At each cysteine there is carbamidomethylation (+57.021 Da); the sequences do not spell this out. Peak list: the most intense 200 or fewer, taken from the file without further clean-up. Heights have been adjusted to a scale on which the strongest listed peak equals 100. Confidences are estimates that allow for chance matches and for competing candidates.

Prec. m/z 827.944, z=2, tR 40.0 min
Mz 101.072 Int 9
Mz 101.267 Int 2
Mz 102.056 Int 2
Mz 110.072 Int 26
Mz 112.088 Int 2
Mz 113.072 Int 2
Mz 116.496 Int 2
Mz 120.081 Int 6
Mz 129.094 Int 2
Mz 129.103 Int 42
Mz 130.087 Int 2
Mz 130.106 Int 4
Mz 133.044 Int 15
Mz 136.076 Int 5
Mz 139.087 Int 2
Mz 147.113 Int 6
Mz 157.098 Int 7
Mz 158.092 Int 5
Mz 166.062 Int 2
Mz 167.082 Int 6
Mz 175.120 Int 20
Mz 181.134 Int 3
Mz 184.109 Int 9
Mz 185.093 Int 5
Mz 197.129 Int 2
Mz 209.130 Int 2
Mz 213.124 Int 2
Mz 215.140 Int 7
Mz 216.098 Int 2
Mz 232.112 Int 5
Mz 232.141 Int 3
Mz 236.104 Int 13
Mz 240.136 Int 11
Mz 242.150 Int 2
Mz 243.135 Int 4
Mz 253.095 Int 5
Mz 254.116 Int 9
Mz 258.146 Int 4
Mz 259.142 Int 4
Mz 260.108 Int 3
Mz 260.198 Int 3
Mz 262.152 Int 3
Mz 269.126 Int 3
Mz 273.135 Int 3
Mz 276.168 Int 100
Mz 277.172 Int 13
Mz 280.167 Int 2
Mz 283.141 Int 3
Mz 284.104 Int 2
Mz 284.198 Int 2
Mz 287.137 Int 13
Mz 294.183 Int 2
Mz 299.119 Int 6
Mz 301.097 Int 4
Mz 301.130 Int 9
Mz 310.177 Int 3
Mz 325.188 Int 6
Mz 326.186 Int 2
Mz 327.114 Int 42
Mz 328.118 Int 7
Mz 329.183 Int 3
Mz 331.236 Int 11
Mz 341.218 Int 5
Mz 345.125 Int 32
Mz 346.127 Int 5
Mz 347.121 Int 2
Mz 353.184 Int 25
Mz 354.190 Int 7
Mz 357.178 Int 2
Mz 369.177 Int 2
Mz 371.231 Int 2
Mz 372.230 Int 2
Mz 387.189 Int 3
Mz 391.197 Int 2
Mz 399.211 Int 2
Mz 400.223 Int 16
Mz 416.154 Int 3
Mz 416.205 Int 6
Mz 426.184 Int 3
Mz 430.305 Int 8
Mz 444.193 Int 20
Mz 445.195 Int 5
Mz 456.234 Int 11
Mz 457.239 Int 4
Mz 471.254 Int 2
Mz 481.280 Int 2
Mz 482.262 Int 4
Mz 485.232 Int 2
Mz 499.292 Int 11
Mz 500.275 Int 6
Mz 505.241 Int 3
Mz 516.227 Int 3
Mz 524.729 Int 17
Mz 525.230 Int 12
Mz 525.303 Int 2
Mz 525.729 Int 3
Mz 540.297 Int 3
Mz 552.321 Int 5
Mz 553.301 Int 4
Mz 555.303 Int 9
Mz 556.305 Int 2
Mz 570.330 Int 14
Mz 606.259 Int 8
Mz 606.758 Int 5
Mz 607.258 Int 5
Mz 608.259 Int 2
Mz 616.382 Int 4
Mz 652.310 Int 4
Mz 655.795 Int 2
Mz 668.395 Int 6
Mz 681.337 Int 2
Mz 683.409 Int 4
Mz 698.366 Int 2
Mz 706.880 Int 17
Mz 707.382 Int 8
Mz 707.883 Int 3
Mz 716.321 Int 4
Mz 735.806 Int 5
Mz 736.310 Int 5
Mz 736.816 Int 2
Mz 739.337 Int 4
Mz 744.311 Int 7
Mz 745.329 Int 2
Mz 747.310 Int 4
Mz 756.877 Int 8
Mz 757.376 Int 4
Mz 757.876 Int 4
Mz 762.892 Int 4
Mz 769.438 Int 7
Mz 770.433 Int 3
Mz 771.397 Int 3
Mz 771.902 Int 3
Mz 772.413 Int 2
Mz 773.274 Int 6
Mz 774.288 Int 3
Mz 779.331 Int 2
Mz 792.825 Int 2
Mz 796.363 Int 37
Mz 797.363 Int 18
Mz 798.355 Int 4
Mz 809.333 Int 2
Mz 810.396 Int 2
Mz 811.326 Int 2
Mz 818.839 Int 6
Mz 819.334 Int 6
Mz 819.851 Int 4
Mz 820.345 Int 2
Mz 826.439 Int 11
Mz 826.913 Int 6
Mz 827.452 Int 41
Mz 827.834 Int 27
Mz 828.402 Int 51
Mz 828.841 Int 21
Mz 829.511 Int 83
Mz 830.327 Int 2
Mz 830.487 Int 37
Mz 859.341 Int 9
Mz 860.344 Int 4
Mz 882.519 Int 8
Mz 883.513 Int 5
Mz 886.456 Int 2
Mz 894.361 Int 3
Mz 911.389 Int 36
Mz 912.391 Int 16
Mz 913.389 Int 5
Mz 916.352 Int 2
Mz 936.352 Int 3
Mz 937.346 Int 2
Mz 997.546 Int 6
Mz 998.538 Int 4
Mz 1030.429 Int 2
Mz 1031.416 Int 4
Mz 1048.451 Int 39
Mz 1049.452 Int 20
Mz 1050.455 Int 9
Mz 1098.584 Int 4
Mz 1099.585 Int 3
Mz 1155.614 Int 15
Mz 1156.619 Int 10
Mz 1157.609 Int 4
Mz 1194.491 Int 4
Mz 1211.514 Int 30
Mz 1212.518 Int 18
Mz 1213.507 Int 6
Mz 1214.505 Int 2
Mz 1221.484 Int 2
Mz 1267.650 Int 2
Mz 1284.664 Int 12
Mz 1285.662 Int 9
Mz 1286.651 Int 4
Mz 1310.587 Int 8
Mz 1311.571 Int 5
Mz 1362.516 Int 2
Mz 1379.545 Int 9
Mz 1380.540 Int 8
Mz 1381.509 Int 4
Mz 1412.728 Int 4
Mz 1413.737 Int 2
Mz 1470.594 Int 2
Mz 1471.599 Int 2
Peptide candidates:
- IEKEGTDLTIVGHSR, probability 99%
PTMs: none; Calculated monoisotopic mass: 1653.8686 Da; Explained intensity: 14%; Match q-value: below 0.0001; Species: Candida albicans; Residues whose order the peaks leave open: none
Fragment assignments: 175.12 y1, 262.15 y2, 399.21 y3, 456.23 y4, 555.30 y5, 668.40 y6, 769.44 y7, 882.52 y8, 997.55 y9, 1098.58 y10, 1155.61 y11, 1284.66 y12, 706.88 y13^2+, 771.40 y14^2+, 243.14 b2, 371.23 b3, 500.28 b4, 387.19 b7^2+, 886.46 b8, 158.09 y1-17, 1267.65 y12-17, 698.37 y13-17^2+, 762.89 y14-17^2+, 482.26 b4-18, 215.14 a2, 102.06 imm. E, 110.07 imm. H, 112.09 imm. R-17, 457.24 y4 13C, 556.31 y5 13C, 707.38 y13^2+ 13C, 707.88 y13^2+ 13C2, 771.90 y14^2+ 13C, 1099.59 y10 13C, 1156.62 y11 13C, 1285.66 y12 13C

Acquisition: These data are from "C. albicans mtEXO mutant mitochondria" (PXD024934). In terms of species, the sample is from Candida albicans. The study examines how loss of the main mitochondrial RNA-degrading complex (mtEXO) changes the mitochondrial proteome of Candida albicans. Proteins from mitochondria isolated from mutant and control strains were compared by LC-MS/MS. Recorded for this sample: material: isolated mitochondria; extract: FASP trypsin digest. Proteolysis was carried out with trypsin. Run on LTQ Orbitrap Elite, fragmented with HCD.